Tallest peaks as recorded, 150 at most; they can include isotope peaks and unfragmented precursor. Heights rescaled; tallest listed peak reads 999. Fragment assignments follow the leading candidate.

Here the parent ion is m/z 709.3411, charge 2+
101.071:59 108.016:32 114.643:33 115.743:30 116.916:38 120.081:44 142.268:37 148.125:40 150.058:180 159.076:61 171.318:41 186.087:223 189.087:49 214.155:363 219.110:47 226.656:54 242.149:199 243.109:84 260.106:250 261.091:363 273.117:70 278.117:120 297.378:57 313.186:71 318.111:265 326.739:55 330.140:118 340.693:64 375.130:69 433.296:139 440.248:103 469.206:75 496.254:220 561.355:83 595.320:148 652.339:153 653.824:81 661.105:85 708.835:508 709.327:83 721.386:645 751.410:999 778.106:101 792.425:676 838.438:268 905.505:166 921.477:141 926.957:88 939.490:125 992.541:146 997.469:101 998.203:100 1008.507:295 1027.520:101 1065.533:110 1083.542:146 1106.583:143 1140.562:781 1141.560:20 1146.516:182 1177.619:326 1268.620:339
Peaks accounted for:
y1 +M 150.06
y2 +Q 278.12
y12 1146.52
b2 +SA 159.08
b6 595.32
b7 +G 652.34
b8 +V 751.41
b9 +S 838.44
b10 +T 939.49
b12 +SG 1083.54
b13 +G 1140.56
b14 +Q 1268.62
y2-H2O 260.11
y2-NH3 261.09
y3-NH3 318.11
y4-NH3 375.13
b5-H2O 440.25
b10-H2O 921.48
b11-H2O 1008.51
b12-H2O 1065.53
internal-GQ 186.09
internal-ST 189.09
internal-GGQ 243.11
internal-SGGQ 330.14
immonium Q 101.07
b13 13C 1141.56
Assignment: SAISVHGVSTSGGQM
ID confidence: 0.98
Chemical formula: C57H96N18O22S | Monoisotopic mass: 1416.6667 Da | Explained intensity: 52% | Precursor neutral mass: 1416.668 Da

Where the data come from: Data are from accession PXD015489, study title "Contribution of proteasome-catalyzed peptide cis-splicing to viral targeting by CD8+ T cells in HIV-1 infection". The biological material was derived from Homo sapiens. The sample: strain: CD4.221 HLA-C*03:03 transfectant; material: B cell line cells; treatment: HIV-1 NL4-3 infection; extract: HLA class I-bound peptides (W6/32 immunoprecipitation). The workflow contained no protease digestion step. The instrument in this experiment was Orbitrap Fusion Lumos.